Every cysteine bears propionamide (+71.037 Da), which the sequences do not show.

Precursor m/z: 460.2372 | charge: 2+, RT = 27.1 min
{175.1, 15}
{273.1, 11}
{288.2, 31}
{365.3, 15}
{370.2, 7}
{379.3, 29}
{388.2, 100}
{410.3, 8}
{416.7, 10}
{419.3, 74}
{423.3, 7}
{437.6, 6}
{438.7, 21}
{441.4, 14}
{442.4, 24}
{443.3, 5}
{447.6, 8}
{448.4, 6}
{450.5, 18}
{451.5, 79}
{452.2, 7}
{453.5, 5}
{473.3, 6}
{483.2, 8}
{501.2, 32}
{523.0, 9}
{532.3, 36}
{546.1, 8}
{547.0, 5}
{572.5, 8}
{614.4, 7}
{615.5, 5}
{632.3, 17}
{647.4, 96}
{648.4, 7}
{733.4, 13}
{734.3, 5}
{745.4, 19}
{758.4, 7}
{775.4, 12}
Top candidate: SGQDLMIR
Match confidence: firm, 99%
Other candidates: none found
Calculated monoisotopic mass: 918.4593 Da
Explained intensity: 76%
Precursor neutral mass: 918.460 Da
Ion assignments: 175.1 y(1); 288.2 y(2); 419.3 y(3); 532.3 y(4); 647.4 y(5); 775.4 y(6); 416.7 y(7)^2; 273.1 b(3); 501.2 b(5); 632.3 b(6); 745.4 b(7); 758.4 y(6)-17; 379.3 y(6)-18^2; 370.2 b(4)-18; 483.2 b(5)-18; 614.4 b(6)-18; 473.3 a(5); 388.2 b(4) or y(6)^2; 451.5 p-18^2; 648.4 y(5) 13C

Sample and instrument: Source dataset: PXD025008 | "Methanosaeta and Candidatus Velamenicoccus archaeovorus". Conditions of this sample: run type: fraction series; organism: Methanosaeta and Candidatus Velamenicoccus archaeovorus (enrichment culture); material: cells; medium: methanogenic medium with limonene as carbon source; extract: 10 000 S pellet (10kS cells); fraction: gel slice 02. The digest was prepared with trypsin. Instrument: LTQ Orbitrap Velos, CID. Low-resolution MS/MS; allow 0.5 m/z on fragment masses.